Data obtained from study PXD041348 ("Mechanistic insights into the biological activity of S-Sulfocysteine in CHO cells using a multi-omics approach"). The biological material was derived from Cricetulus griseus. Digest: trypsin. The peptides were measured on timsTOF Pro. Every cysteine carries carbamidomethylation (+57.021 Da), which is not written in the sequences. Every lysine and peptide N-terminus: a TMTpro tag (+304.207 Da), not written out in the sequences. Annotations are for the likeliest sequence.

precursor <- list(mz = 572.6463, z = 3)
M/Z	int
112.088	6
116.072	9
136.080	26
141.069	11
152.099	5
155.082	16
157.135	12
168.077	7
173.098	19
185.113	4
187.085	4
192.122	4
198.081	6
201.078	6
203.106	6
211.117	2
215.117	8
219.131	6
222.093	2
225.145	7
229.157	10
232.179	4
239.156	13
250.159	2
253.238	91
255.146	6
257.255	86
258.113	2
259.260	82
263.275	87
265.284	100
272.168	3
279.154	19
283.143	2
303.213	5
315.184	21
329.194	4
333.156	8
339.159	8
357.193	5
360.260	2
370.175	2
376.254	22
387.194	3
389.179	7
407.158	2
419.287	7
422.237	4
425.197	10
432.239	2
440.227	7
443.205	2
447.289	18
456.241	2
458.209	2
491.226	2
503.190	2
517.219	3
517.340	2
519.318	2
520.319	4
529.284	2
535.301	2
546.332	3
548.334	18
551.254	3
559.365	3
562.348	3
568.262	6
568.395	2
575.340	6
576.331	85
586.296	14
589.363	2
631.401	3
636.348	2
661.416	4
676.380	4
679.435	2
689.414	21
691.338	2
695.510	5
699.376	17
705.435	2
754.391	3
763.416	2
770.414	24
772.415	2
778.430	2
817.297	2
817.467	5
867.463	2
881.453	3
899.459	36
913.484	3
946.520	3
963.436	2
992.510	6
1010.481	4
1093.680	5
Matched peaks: 112.088 (R-NH3 immonium), 255.146 (y2-NH3), 272.168 (y2), 329.194 (y3), 376.254 (b1), 419.287 (a2), 440.227 (y4-NH3), 447.289 (b2), 548.334 (a3), 576.331 (b3), 586.296 (y5), 661.416 (a4), 689.414 (b4), 699.376 (y6), 770.414 (y7), 817.467 (b5), 881.453 (y8-H2O), 899.459 (y8), 946.520 (b6), 1010.481 (y9-NH3)
Peptide candidates:
* AAELQEALEQGPR (confident)
PTMs: only the fixed ones
Elemental formula: C67[13C]7H123N19[15N]2O25
Calculated mass: 1714.9175 Da
Precursor error: -0.2 ppm
Cleavages seen: 10 of 12
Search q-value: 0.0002
Observed mass: 1714.917 Da
Residues the ladder does not order: E9-Q10, P12-R13